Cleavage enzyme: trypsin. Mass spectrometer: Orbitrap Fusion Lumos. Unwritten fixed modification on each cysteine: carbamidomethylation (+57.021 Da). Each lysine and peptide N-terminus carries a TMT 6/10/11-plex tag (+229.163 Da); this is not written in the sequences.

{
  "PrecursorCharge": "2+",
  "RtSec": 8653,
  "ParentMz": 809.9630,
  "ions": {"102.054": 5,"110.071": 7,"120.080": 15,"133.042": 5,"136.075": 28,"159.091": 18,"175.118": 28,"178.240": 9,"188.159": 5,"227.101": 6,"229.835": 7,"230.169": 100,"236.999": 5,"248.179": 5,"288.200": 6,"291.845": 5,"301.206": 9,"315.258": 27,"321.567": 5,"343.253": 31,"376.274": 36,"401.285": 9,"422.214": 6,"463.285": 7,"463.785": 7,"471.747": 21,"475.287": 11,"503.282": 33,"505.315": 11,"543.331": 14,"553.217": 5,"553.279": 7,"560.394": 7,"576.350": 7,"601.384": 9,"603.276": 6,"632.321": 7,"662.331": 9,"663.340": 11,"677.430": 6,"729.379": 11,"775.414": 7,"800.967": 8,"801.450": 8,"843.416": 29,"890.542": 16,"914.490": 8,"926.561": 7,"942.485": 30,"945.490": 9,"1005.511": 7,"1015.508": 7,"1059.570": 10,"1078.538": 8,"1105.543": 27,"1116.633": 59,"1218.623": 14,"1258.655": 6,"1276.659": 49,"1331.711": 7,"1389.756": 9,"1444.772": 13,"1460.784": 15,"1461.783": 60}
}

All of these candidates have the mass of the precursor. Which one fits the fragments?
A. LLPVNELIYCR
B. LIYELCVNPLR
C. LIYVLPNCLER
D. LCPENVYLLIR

Answer D: LCPENVYLLIR. A count of matched b and y ions gives 3 for A, 5 for B, 3 for C and 15 for D.

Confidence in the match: 99%
Interpreted peaks:
175.118	y1
288.200	y2
401.285	y3
677.430	y5
890.542	y7
1116.633	y9
1276.659	y10
343.253	b1
503.282	b2
729.379	b4
843.416	b5
942.485	b6
1105.543	b7
1218.623	b8
1331.711	b9
1258.655	y10-H2O
315.258	a1
475.287	a2
914.490	a6
801.450	precursor-NH3²⁺
227.101	internal PE
603.276	internal PENVY
102.054	imm(E)
133.042	imm(C(cam))
136.075	imm(Y)
230.169	whole tag